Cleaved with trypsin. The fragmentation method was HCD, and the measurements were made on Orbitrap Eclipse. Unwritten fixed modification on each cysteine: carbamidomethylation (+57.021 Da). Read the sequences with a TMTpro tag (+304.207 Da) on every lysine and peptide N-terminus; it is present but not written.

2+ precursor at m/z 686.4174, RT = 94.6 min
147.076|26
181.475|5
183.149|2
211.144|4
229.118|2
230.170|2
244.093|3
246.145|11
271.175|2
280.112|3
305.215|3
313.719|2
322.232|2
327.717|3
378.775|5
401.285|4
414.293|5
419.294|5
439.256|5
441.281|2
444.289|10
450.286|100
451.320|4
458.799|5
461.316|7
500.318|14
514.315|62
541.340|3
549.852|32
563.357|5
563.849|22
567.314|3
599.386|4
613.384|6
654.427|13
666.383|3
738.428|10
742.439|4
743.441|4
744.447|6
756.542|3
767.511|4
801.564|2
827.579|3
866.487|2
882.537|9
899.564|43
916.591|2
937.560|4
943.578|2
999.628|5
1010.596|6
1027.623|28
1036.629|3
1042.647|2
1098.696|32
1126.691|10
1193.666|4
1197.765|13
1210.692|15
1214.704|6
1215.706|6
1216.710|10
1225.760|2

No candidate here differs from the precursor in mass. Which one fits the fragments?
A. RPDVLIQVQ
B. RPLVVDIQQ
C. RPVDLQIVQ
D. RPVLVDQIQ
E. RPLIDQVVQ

Choice E, RPLIDQVVQ.

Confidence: confident, 98%
Ions assigned:
147.076	y1
183.149	internal-PL-CO
211.144	internal-PL
229.118	y2-NH3
244.093	internal-DQ
246.145	y2
305.215	intact tag
439.256	internal-PLID
441.281	b5-H2O++
450.286	b5++
461.316	b1
514.315	b6++
541.340	b2-NH3
563.849	b7++
567.314	internal-PLIDQ
613.384	b8++
654.427	b3-NH3
666.383	internal-PLIDQV
767.511	b4-NH3
882.537	b5-NH3
899.564	b5
999.628	a6
1010.596	b6-NH3
1027.623	b6
1098.696	a7
1126.691	b7
1197.765	a8
1225.760	b8